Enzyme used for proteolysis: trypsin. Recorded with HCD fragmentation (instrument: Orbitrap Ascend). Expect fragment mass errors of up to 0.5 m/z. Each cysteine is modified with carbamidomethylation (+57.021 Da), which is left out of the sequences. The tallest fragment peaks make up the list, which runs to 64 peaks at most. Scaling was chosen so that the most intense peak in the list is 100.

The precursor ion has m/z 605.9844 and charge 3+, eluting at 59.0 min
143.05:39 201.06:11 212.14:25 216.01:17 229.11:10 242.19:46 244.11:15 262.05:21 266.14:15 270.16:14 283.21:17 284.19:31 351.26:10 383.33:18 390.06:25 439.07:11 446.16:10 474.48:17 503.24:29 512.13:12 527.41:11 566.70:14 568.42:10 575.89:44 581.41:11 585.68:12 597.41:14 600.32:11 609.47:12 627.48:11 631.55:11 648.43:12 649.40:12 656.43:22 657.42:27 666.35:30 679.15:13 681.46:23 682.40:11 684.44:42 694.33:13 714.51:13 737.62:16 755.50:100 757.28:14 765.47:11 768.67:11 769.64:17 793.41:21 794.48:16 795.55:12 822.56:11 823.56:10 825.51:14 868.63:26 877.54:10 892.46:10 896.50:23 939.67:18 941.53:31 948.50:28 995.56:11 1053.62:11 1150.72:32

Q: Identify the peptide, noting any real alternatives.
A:
1) TCQLYPNAIASTLVHK - 0.99

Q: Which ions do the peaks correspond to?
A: 143.05 (y2(2+)), 244.11 (b2-18), 262.05 (b2), 284.19 (y2), 383.33 (y3), 503.24 (b4), 527.41 (y10(2+)), 575.89 (y11(2+)), 597.41 (y5), 600.32 (p-18(3+)), 648.43 (b5-18 or y12-18(2+)), 657.42 (y12(2+)), 666.35 (b5), 684.44 (y6), 755.50 (y7), 868.63 (y8), 877.54 (b7), 939.67 (y9), 948.50 (b8), 1053.62 (y10), 1150.72 (y11)

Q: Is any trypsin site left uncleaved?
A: Missed sites: 0.

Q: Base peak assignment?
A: m/z 755.50 is identified as y7, representing the last 7 residues (ASTLVHK), charge 1+.